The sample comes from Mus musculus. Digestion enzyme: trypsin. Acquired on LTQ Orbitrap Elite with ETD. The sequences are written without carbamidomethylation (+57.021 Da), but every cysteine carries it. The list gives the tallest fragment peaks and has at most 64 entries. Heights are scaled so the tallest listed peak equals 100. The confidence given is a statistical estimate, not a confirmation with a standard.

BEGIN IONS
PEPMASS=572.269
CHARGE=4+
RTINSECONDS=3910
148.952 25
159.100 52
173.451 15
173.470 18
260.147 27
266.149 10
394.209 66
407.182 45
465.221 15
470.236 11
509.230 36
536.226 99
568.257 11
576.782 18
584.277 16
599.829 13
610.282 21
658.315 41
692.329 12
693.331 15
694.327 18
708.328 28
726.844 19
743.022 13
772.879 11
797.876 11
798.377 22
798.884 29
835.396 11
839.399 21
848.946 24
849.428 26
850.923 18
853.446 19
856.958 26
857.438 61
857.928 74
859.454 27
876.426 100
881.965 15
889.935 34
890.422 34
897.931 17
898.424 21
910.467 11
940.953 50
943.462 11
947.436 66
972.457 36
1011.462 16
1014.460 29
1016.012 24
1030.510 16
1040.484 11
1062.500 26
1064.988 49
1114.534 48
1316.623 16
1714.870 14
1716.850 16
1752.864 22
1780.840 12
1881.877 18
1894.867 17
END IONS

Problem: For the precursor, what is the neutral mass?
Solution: 2285.047 Da. Working: subtract the proton mass 1.00728 from the m/z, then multiply by 4.

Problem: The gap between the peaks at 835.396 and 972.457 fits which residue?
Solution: The two peaks differ by 137.061; this matches histidine (H), residue mass 137.059.

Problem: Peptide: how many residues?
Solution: Peptide length = 18 residues.

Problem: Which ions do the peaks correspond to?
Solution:
| m/z | ion |
|---|---|
| 159.100 | z(1) |
| 260.147 | z(2) |
| 407.182 | z(3) |
| 536.226 | z(4) |
| 692.329 | z(5) |
| 576.782 | z(9)^2 |
| 658.315 | z(10)^2 |
| 726.844 | z(11)^2 |
| 839.399 | z(13)^2 |
| 889.935 | z(14)^2 |
| 947.436 | z(15)^2 |
| 1011.462 | z(16)^2 |
| 708.328 | z(17)^3 |
| 266.149 | c(2) |
| 394.209 | c(3) |
| 509.230 | c(4) |
| 610.282 | c(5) |
| 835.396 | c(7) |
| 972.457 | c(8) |
| 568.257 | c(9)^2 |
| 798.377 | c(13)^2 |
| 940.953 | c(15)^2 |
| 1014.460 | c(16)^2 |
| 1064.988 | c(17)^2 |
| 693.331 | z(5)+H |
| 1040.484 | z(8)+H |
| 1316.623 | z(10)+H |
| 1894.867 | z(15)+H |
| 798.884 | c(13)^2 M+1 |

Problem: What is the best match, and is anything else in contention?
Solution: FTQDTQPHYIYSPREM(ox)TR
Confidence: firm, 99%

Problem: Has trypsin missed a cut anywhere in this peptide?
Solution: 1, located after R14.

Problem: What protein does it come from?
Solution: Cytoplasmic dynein 1 heavy chain 1 (Dync1h1, Q9JHU4), residues 2782 to 2799.

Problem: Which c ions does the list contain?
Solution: c2, c3, c4, c5, c7, c8, c9, c13, c15, c16 and c17.

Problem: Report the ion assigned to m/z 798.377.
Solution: m/z 798.377 represents c(13)^2, namely the first 13 residues (FTQDTQPHYIYSP), charge 2+.